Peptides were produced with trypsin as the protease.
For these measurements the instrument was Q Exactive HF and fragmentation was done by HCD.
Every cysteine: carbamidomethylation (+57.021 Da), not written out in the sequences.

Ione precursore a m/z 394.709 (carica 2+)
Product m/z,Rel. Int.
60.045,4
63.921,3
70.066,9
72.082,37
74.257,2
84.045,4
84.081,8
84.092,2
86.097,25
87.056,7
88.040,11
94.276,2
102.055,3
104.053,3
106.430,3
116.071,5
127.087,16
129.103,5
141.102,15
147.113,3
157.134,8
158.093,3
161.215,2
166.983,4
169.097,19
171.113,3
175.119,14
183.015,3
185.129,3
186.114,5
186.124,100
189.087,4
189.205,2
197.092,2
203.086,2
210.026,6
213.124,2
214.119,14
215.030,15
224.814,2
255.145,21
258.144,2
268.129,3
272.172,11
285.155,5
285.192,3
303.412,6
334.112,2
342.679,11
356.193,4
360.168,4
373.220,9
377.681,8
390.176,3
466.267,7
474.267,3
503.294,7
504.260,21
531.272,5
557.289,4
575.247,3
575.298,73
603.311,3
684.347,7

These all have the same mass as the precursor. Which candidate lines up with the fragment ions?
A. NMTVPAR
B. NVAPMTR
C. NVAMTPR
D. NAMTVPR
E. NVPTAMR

NVAMTPR (C).

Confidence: firm
Interpreted peaks: [(70.066, "imm. P"), (72.082, "imm. V"), (87.056, "a1"), (104.053, "imm. M"), (158.093, "y1-NH3"), (171.113, "VA internal"), (175.119, "y1"), (186.124, "a2"), (197.092, "b2-NH3"), (203.086, "AM internal"), (214.119, "b2"), (255.145, "y2-NH3"), (268.129, "b3-NH3"), (272.172, "y2"), (285.155, "b3"), (356.193, "y3-NH3"), (373.220, "y3"), (504.260, "y4"), (557.289, "y5-H2O"), (575.298, "y5")]